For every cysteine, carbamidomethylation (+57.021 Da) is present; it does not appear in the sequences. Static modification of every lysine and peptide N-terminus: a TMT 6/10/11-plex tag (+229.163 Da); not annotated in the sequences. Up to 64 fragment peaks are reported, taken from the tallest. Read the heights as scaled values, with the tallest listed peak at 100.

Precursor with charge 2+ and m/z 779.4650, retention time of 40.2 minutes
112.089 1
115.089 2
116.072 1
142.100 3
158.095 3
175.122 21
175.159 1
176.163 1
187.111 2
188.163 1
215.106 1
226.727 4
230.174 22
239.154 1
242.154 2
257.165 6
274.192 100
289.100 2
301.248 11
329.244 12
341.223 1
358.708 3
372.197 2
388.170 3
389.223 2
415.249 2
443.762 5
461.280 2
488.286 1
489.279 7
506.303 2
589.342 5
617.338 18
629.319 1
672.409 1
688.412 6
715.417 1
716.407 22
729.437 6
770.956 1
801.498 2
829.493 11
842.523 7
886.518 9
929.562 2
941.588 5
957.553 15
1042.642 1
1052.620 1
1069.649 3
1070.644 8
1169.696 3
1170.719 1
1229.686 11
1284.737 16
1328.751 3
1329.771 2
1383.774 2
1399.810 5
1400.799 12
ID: VCQVIGAIVDVR
How sure: confident, 99%
Modified residues: only the fixed ones
Mass error: +15.6 ppm
Bond coverage: 11 of 11
Neutral mass: 1556.915 Da
Fragment assignments: 175.122 is y1 | 274.192 is y2 | 389.223 is y3 | 488.286 is y4 | 672.409 is y6 | 729.437 is y7 | 842.523 is y8 | 941.588 is y9 | 1069.649 is y10 | 1229.686 is y11 | 329.244 is b1 | 489.279 is b2 | 617.338 is b3 | 716.407 is b4 | 829.493 is b5 | 886.518 is b6 | 957.553 is b7 | 1070.644 is b8 | 1284.737 is b10 | 158.095 is y1-NH3 | 257.165 is y2-NH3 | 372.197 is y3-NH3 | 1052.620 is b8-H2O | 301.248 is a1 | 461.280 is a2 | 589.342 is a3 | 688.412 is a4 | 801.498 is a5 | 929.562 is a7 | 1042.642 is a8 | 770.956 is precursor-NH3++ | 187.111 is internal VD-CO | 215.106 is internal VD | 242.154 is internal IGA | 289.100 is internal CQ | 341.223 is internal QVI | 388.170 is internal CQV | 112.089 is immonium R-NH3 | 230.174 is intact tag

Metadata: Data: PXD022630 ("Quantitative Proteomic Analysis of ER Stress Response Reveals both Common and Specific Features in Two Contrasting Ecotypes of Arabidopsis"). In terms of species, the sample is from Arabidopsis thaliana. Conditions of this sample: material: whole seedlings. Proteins were digested with trypsin. Fragmentation by HCD; spectra measured on Q Exactive.